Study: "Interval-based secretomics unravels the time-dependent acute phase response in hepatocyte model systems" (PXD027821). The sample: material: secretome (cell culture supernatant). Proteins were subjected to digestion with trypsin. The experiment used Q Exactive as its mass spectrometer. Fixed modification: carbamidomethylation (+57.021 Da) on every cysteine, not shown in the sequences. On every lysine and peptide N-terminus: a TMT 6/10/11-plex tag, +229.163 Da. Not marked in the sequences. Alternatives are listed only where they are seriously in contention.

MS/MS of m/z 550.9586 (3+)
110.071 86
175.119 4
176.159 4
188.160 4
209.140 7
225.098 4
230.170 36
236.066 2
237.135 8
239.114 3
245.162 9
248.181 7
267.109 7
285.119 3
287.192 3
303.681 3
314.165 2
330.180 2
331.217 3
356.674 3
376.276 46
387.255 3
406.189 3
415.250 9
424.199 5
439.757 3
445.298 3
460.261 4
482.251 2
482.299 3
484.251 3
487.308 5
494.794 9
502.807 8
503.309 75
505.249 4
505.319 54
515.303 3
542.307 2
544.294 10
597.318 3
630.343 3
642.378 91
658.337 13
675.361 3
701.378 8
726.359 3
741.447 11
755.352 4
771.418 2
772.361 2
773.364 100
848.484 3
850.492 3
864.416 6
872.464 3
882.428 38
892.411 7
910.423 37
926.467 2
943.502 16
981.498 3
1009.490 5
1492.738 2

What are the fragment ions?
376.276 y1 +K
505.319 y2 +E
642.378 y3 +H
741.447 y4 +V
439.757 y5^2 +H
287.192 b1 +G
415.250 b2 +Q
544.294 b3 +E
658.337 b4 +N
773.364 b5 +D
910.423 b6 +H
1009.490 b7 +V
505.249 b7^2
487.308 y2-18
755.352 b5-18
892.411 b6-18
387.255 a2
630.343 a4
882.428 a6
981.498 a7
209.140 int HV-28
237.135 int HV
239.114 int HE-28
267.109 int HE
110.071 immonium H
230.170 whole tag

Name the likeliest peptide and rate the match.
- GQENDHVHEK: 99%